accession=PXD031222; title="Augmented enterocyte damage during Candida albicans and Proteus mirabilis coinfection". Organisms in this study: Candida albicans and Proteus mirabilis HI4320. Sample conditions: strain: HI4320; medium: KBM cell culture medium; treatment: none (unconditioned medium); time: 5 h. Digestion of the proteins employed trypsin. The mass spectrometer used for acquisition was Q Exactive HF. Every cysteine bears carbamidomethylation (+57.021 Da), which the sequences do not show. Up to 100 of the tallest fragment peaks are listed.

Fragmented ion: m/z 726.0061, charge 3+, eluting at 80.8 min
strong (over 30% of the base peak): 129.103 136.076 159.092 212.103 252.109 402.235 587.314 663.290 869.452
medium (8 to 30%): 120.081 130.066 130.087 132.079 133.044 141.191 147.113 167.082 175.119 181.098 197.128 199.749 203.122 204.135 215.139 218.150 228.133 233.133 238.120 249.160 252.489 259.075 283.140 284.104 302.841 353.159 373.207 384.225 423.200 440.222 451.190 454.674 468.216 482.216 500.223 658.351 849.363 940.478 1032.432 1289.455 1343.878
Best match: NHTFYWNCLAPNAGGAPTGK, very high
Mods: only the fixed ones | Elemental formula: C97H138N28O28S | Precursor error: +0.4 ppm | Intensity explained: 63% | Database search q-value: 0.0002 | Protein's organism: Proteus mirabilis | Observed mass: 2174.996 Da | Specificity: one end was not made by the enzyme | Stretches of unproven order: N1-H2, C8-L9, P11-N12, G14-A16, P17-T18
Fragment matches:
m/z 120.081: imm(F)
m/z 129.103: y(1)-H2O
m/z 130.087: y(1)-NH3
m/z 133.044: imm(C(cam))
m/z 136.076: imm(Y)
m/z 147.113: y(1)
m/z 159.092: imm(W)
m/z 204.135: y(2)
m/z 212.103: int(PN)
m/z 228.133: y(5)-H2O++
m/z 252.109: b(2)
m/z 283.140: int(APN)
m/z 353.159: b(3)
m/z 384.225: y(4)-H2O
m/z 402.235: y(4)
m/z 482.216: b(7)++
m/z 500.223: b(4)
m/z 587.314: y(7)
m/z 658.351: y(8)
m/z 663.290: b(5)
m/z 849.363: b(6)
m/z 869.452: y(10)
m/z 940.478: y(11)